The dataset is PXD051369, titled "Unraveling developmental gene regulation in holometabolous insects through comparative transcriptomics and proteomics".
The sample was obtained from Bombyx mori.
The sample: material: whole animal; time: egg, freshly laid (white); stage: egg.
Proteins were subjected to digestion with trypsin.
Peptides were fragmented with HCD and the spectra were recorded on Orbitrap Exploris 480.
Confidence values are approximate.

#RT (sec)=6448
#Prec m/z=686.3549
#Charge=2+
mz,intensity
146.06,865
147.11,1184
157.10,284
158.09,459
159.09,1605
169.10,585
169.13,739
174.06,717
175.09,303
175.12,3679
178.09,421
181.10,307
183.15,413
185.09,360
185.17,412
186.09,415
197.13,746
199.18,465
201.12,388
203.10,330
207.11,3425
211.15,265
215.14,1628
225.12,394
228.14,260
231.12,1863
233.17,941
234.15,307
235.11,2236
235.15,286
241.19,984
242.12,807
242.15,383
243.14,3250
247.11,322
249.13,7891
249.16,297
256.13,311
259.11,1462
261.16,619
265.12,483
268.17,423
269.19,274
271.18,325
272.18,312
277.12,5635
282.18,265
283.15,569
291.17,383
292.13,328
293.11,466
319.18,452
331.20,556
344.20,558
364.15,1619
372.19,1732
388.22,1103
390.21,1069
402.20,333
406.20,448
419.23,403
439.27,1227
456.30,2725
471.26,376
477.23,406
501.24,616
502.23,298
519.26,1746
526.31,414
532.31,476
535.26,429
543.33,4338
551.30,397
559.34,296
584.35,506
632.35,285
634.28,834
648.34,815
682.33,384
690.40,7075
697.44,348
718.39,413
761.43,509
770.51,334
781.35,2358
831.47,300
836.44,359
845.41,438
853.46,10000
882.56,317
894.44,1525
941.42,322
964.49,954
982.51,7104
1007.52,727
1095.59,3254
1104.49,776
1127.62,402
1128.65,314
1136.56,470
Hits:
* EFLEYFSPAIR (0.99)
Modifications: none | Chemical formula: C66H94N14O18 | Error: +6.0 ppm | Explained intensity: 65% | Backbone bonds with an ion: 7 of 10 | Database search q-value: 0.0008 | Measured neutral mass: 1370.695 Da | Order not shown by the fragments: E1-F2, P8-I10
Marked peaks:
157.10: int. SP-28
158.09: y1-17
169.10: int. PA
175.12: y1
185.09: int. SP
207.11: int. FS-28
215.14: int. LE-28
225.12: int. LE-18
233.17: int. FL-28
235.11: int. FS
243.14: int. LE
249.13: a2
256.13: int. SPA
259.11: b2-18
261.16: int. FL
265.12: int. EY-28
271.18: y2-17
277.12: b2
282.18: int. PAI
293.11: int. EY
372.19: b3-18
390.21: b3
439.27: y4-17
456.30: y4
501.24: b4-18
543.33: y5
690.40: y6
836.44: y7-17
853.46: y7
964.49: y8-18
982.51: y8
1095.59: y9